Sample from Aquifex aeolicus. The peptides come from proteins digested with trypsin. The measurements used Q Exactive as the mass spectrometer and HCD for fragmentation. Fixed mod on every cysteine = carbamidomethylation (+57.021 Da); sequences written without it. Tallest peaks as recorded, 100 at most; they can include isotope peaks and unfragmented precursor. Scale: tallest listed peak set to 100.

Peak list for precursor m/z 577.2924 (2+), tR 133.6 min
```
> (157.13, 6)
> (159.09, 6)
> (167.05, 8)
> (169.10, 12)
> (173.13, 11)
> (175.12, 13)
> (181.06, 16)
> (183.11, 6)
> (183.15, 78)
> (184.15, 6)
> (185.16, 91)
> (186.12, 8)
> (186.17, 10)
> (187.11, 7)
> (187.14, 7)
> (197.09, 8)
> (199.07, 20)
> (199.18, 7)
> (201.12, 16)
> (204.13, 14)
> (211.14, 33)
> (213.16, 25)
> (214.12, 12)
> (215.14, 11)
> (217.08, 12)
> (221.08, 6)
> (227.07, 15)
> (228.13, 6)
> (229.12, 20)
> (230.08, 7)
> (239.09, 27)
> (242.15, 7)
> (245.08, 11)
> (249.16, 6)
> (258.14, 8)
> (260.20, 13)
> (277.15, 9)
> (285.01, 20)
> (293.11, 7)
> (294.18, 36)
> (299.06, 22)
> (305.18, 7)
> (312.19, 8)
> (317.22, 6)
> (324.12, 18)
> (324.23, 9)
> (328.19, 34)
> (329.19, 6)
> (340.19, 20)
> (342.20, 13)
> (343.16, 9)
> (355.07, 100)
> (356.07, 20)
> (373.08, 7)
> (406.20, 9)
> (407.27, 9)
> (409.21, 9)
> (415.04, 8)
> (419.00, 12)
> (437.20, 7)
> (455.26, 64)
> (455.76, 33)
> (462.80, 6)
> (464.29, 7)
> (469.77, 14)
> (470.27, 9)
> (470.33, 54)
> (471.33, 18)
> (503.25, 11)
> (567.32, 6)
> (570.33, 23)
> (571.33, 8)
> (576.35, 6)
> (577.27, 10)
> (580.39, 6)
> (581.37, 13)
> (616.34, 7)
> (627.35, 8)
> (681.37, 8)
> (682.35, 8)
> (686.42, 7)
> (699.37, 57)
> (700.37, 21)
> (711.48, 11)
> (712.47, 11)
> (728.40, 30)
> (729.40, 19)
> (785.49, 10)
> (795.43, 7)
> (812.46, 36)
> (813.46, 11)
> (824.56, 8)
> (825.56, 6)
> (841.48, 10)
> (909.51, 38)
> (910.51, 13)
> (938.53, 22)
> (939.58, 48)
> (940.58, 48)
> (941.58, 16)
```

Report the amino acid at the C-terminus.
Residue: lysine (K).

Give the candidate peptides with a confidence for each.
EDPIEYLFK
Conf.: 0.99
Alternatives: nothing close

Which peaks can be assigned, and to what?
| m/z | ion |
|---|---|
| 217.08 | a2 |
| 227.07 | b2-H2O |
| 245.08 | b2 |
| 277.15 | y2-NH3 |
| 294.18 | y2 |
| 324.12 | b3-H2O |
| 340.19 | internal PIE |
| 406.20 | internal IEY |
| 407.27 | y3 |
| 437.20 | b4-H2O |
| 455.26 | y7++ |
| 455.76 | y7++ M+1 |
| 503.25 | internal PIEY |
| 570.33 | y4 |
| 571.33 | y4 M+1 |
| 616.34 | internal PIEYL |
| 681.37 | y5-H2O |
| 682.35 | y5-NH3 |
| 699.37 | y5 |
| 700.37 | y5 M+1 |
| 795.43 | y6-NH3 |
| 812.46 | y6 |
| 813.46 | y6 M+1 |
| 909.51 | y7 |
| 910.51 | y7 M+1 |

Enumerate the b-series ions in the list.
b2.

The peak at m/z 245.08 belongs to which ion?
m/z 245.08: b2, the first 2 residues (ED), charge 1+.

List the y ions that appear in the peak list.
y2, y3, y4, y5, y6 and y7.

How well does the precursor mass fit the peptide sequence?
The m/z should be 577.2924 in theory, so the error is 0.0 ppm.